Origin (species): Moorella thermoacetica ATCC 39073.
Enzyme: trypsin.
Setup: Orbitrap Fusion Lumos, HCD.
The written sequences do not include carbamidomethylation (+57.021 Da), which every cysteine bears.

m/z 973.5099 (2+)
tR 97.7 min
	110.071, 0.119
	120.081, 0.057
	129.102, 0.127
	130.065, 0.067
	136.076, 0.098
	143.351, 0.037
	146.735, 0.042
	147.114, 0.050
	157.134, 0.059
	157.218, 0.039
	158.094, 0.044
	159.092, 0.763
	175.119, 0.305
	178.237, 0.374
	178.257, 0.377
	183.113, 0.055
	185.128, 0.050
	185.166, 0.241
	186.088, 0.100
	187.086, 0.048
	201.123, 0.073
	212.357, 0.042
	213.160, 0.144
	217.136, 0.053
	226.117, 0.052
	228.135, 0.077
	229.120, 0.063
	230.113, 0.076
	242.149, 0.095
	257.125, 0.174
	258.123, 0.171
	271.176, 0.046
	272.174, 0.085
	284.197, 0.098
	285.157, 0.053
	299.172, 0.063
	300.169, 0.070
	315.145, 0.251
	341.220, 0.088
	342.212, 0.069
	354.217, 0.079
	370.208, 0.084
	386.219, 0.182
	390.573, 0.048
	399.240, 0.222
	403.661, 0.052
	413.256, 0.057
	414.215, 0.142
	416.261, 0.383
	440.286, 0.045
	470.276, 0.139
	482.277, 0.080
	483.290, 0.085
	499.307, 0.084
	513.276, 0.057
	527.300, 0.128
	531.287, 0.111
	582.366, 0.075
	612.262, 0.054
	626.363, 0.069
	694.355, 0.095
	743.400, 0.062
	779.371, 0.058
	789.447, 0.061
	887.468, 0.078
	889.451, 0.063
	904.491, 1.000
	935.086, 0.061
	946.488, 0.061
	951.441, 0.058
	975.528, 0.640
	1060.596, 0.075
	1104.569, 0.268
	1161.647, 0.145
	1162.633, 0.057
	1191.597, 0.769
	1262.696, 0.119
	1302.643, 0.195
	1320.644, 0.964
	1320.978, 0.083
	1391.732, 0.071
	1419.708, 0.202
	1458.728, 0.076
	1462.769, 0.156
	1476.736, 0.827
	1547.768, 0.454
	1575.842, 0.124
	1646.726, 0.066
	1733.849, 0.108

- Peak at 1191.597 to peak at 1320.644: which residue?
  The gap comes to 129.047. The residue that fits is glutamate (E), residue mass 129.043.

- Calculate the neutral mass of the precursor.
  The expression (m/z − 1.00728) × 2 evaluates to 1945.005 Da.

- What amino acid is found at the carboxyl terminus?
  R (arginine).

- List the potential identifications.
  1) VIWAGVESEAPLYDLQR, probability 99%

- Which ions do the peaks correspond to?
  175.119 -> y1, 416.261 -> y3, 531.287 -> y4, 694.355 -> y5, 904.491 -> y7, 975.528 -> y8, 1104.569 -> y9, 1191.597 -> y10, 1320.644 -> y11, 1419.708 -> y12, 1476.736 -> y13, 1547.768 -> y14, 1733.849 -> y15, 213.160 -> b2, 399.240 -> b3, 470.276 -> b4, 527.300 -> b5, 626.363 -> b6, 158.094 -> y1-NH3, 513.276 -> y4-H2O, 887.468 -> y7-NH3, 1302.643 -> y11-H2O, 1458.728 -> y13-H2O, 185.166 -> a2, 201.123 -> int(VE-CO), 228.135 -> int(AGV), 229.120 -> int(VE), 242.149 -> int(LQ), 258.123 -> int(WA), 272.174 -> int(IW-CO), 300.169 -> int(IW), 315.145 -> int(WAG), 414.215 -> int(WAGV), 136.076 -> imm(Y), 159.092 -> imm(W)

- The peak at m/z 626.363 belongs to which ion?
  The signal at m/z 626.363 corresponds to b6, namely the first 6 residues (VIWAGV), charge 1+.

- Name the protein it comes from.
  RNA 2',3'-cyclic phosphodiesterase (Moth_1078, Q2RJJ7), residues 89 to 105; number of other genes with the same peptide: 3.

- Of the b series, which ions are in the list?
  b2, b3, b4, b5 and b6.